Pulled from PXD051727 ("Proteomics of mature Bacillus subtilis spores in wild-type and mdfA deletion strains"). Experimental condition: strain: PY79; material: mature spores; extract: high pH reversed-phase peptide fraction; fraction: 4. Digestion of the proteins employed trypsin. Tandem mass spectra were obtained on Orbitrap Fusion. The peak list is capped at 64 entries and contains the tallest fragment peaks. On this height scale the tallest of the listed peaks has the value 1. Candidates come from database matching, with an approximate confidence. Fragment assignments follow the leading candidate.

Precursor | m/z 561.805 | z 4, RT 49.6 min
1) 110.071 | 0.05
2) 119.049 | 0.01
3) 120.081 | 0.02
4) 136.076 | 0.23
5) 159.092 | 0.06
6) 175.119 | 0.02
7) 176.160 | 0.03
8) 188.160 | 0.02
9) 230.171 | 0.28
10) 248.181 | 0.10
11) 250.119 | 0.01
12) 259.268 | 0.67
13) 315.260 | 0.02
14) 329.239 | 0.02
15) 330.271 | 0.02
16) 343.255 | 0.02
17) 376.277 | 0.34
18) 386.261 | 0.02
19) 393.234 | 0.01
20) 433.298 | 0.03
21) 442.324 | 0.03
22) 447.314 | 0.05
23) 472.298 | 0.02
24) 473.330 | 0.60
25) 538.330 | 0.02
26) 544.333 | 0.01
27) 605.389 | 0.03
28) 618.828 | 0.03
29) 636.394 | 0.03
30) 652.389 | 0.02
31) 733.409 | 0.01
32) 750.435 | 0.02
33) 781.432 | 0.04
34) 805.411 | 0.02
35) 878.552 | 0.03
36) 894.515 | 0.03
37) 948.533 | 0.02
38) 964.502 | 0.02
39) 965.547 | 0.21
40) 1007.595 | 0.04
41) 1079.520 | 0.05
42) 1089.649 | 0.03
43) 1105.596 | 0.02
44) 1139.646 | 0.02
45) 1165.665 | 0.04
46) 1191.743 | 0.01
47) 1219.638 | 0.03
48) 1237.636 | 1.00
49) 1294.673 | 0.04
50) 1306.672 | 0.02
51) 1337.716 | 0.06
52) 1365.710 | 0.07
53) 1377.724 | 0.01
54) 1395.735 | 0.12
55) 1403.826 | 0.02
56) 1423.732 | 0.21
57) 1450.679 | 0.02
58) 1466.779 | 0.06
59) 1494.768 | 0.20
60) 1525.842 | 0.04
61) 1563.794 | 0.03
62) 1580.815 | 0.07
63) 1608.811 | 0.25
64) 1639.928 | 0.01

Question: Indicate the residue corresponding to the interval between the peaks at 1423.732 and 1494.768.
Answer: Subtraction gives 71.036, which matches the residue mass of alanine (A) (71.037).

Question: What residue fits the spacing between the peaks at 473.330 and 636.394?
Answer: They sit 163.064 apart, and that matches tyrosine (Y) (residue mass 163.063).

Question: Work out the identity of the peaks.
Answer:
376.277: y1
473.330: y2
636.394: y3
750.435: y4
393.234: b1
878.552: b3
1007.595: b4
1423.732: b7
1494.768: b8
1608.811: b9
733.409: y4-NH3
1105.596: b5-NH3
1219.638: b6-H2O
1395.735: a7
1466.779: a8
1580.815: a9
136.076: Imm-Y
159.092: Imm-W
230.171: whole tag

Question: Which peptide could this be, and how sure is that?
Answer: (+229.16)-YQK(+229.16)EDDWANYPK(+229.16)
Assignment confidence: 0.99
Lower-ranked matches: n/a

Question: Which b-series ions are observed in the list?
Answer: b1, b3, b4, b7, b8 and b9.

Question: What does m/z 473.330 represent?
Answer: m/z 473.330 is labelled y2, which refers to the last 2 residues (PK), charge 1+.